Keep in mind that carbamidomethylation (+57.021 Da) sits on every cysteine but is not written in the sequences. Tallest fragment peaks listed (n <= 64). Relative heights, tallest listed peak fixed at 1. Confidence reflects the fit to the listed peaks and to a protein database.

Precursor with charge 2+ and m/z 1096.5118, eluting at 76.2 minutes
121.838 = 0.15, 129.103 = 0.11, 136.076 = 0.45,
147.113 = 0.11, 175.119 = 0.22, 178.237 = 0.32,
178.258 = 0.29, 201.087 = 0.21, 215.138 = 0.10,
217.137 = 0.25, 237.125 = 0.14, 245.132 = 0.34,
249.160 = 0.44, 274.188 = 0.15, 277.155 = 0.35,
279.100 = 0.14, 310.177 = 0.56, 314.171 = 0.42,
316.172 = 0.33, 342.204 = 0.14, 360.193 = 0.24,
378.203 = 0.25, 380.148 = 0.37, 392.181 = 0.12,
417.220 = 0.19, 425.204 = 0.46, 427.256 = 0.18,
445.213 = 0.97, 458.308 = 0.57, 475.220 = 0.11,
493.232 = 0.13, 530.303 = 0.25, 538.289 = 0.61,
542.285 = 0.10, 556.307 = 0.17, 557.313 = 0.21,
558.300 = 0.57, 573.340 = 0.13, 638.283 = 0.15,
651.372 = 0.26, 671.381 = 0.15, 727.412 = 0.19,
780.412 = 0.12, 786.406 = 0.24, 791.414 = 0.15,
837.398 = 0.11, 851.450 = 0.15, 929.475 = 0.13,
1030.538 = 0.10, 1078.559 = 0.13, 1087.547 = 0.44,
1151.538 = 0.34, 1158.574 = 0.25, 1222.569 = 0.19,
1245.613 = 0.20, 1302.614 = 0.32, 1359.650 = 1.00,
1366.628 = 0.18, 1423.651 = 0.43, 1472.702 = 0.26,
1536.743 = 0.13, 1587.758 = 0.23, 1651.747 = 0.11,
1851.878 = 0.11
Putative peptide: YLTYDLGGSAGTSDM[Oxidation]ADAIVR
Posterior probability: 0.99
Precursor mass error: -0.6 ppm
Backbone bonds with an ion: 13 of 20
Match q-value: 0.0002
Stretches of unproven order: Y1-L2, G8-S9, G11-D14, M15-A16, A18-I19
Marked peaks:
121.838 = 0.15 ?, 129.103 = 0.11 ?, 136.076 = 0.45 immonium Y,
147.113 = 0.11 ?, 175.119 = 0.22 y1, 178.237 = 0.32 ?,
178.258 = 0.29 ?, 201.087 = 0.21 ?, 215.138 = 0.10 ?,
217.137 = 0.25 ?, 237.125 = 0.14 ?, 245.132 = 0.34 ?,
249.160 = 0.44 a2, 274.188 = 0.15 y2, 277.155 = 0.35 b2,
279.100 = 0.14 ?, 310.177 = 0.56 ?, 314.171 = 0.42 ?,
316.172 = 0.33 ?, 342.204 = 0.14 ?, 360.193 = 0.24 b3-H2O,
378.203 = 0.25 b3, 380.148 = 0.37 int TYD, 392.181 = 0.12 int YDL,
417.220 = 0.19 ?, 425.204 = 0.46 ?, 427.256 = 0.18 ?,
445.213 = 0.97 ?, 458.308 = 0.57 y4, 475.220 = 0.11 ?,
493.232 = 0.13 int LTYD, 530.303 = 0.25 ?, 538.289 = 0.61 ?,
542.285 = 0.10 ?, 556.307 = 0.17 y5-NH3, 557.313 = 0.21 ?,
558.300 = 0.57 ?, 573.340 = 0.13 y5, 638.283 = 0.15 b5-H2O,
651.372 = 0.26 ?, 671.381 = 0.15 ?, 727.412 = 0.19 y7-CH4SO,
780.412 = 0.12 ?, 786.406 = 0.24 ?, 791.414 = 0.15 y7,
837.398 = 0.11 ?, 851.450 = 0.15 ?, 929.475 = 0.13 y9-CH4SO,
1030.538 = 0.10 ?, 1078.559 = 0.13 ?, 1087.547 = 0.44 y11-CH4SO,
1151.538 = 0.34 y11, 1158.574 = 0.25 y12-CH4SO, 1222.569 = 0.19 y12,
1245.613 = 0.20 y13-CH4SO, 1302.614 = 0.32 ?, 1359.650 = 1.00 y15-CH4SO,
1366.628 = 0.18 y14, 1423.651 = 0.43 y15, 1472.702 = 0.26 ?,
1536.743 = 0.13 y16, 1587.758 = 0.23 y17-CH4SO, 1651.747 = 0.11 y17,
1851.878 = 0.11 y19-CH4SO

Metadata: The sample was obtained from Moorella thermoacetica ATCC 39073. Proteins extracted with 1% SDS and 8 M urea, sonicated, trypsin digested, C18 spin column cleanup; EASY-nano-LC 1200 coupled to Orbitrap Fusion Lumos, DDA, label-free. Recorded for this sample: strain: ATCC 39073. The digest was prepared with trypsin. Instrument: Orbitrap Fusion Lumos; fragmentation: HCD.